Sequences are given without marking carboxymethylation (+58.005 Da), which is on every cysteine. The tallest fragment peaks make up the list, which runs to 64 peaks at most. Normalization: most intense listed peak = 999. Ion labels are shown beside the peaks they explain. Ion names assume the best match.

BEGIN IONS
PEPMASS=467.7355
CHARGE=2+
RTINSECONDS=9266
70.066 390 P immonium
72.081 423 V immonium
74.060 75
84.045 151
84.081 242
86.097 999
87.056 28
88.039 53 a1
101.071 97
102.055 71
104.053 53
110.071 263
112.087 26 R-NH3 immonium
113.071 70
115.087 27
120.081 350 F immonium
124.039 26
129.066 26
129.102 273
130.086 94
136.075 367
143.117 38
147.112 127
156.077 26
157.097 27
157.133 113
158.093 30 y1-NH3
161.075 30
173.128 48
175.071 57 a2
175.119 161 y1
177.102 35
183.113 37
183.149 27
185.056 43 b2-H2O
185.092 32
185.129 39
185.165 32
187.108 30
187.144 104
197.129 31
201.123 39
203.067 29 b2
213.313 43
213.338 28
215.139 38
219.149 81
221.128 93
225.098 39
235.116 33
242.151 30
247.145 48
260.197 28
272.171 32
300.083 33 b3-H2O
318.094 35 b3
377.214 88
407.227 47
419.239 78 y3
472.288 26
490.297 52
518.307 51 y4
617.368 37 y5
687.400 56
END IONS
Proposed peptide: DSDVVPFR
Reliability: 98%
PTMs: none; Monoisotopic mass: 933.4556 Da; Precursor mass error: +0.9 ppm; Matched intensity: 29%; Bonds covered: 5 of 7; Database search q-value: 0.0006; Neutral mass: 933.456 Da; Stretches of unproven order: D1-S2, P6-F7

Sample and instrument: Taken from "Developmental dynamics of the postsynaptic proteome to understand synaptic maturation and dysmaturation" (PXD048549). Species listed for the study: Callithrix jacchus and Mus musculus. Recorded for this sample: health: normal; time: adult; extract: postsynaptic density fraction. Enzyme: trypsin. MS2 spectra: HCD, acquired on Q Exactive HF-X.